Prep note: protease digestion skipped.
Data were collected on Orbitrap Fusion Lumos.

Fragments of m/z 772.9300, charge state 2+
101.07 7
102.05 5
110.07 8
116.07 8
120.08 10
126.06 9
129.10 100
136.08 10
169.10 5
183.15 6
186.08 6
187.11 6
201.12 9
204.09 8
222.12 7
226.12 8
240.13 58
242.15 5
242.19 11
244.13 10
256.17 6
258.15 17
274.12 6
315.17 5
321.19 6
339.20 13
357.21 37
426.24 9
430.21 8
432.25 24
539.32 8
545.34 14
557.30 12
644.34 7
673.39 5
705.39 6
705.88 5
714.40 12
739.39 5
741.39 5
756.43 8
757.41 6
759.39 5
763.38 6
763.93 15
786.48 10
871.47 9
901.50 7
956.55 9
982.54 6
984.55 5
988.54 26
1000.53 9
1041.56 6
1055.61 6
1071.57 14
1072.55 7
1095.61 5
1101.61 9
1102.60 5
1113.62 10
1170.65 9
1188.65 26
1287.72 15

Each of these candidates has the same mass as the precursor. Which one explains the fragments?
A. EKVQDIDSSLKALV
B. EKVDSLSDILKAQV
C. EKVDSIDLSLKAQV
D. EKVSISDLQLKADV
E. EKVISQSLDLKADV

D

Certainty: 99%
Annotation: Q immonium = 101.07 | a1 = 102.05 | int. VS-H2O = 169.10 | int. VS = 187.11 | int. SI = 201.12 | b2-H2O = 240.13 | int. LQ = 242.15 | int. LK = 242.19 | b2 = 258.15 | int. KAD = 315.17 | b3-H2O = 339.20 | b3 = 357.21 | b4-H2O = 426.24 | y4 = 432.25 | b5-H2O = 539.32 | y5 = 545.34 | b10 2+ = 557.30 | y6 = 673.39 | b13-H2O 2+ = 705.39 | b13-NH3 2+ = 705.88 | b13 2+ = 714.40 | b7-H2O = 741.39 | b7 = 759.39 | parent-H2O 2+ = 763.93 | y7 = 786.48 | y8 = 901.50 | y9 = 988.54 | b9 = 1000.53 | b10-H2O = 1095.61 | y10 = 1101.61 | b10 = 1113.62 | y11-H2O = 1170.65 | y11 = 1188.65 | y12 = 1287.72